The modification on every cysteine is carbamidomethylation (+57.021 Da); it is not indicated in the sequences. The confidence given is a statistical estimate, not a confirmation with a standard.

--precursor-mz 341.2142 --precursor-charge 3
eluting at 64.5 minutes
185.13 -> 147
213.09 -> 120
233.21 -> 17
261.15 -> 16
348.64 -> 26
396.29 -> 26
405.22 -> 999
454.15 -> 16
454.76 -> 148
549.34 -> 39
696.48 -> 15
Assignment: IVLFSHLGK(+8)
How sure: 0.99
Alternative assignments: none found
Chemical formula: C43[13C]6H80N10[15N]2O11 | Theoretical neutral mass: 1020.6212 Da | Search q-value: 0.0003 | Protein match: Phosphoglycerate kinase (pgk, A6QF82) | Location: 54-62 | Protein's organism: Staphylococcus aureus
Interpreted peaks:
185.13 -> 147 a(2)
213.09 -> 120 b(2)
233.21 -> 17 unassigned
261.15 -> 16 unassigned
348.64 -> 26 y(6)²⁺
396.29 -> 26 y(7)-H2O²⁺
405.22 -> 999 y(7)²⁺
454.15 -> 16 unassigned
454.76 -> 148 y(8)²⁺
549.34 -> 39 y(5)
696.48 -> 15 y(6)

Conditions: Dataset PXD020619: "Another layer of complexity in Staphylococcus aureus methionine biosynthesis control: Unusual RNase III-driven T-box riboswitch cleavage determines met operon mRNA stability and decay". The sample comes from Staphylococcus aureus subsp. aureus str. Newman. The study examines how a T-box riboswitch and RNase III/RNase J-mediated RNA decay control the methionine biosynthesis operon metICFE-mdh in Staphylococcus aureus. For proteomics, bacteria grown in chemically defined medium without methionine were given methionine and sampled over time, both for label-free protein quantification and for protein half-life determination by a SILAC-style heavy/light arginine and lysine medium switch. The protease here was trypsin. Acquired with CID fragmentation. Fragments were measured at unit resolution, so match them within 0.5 m/z.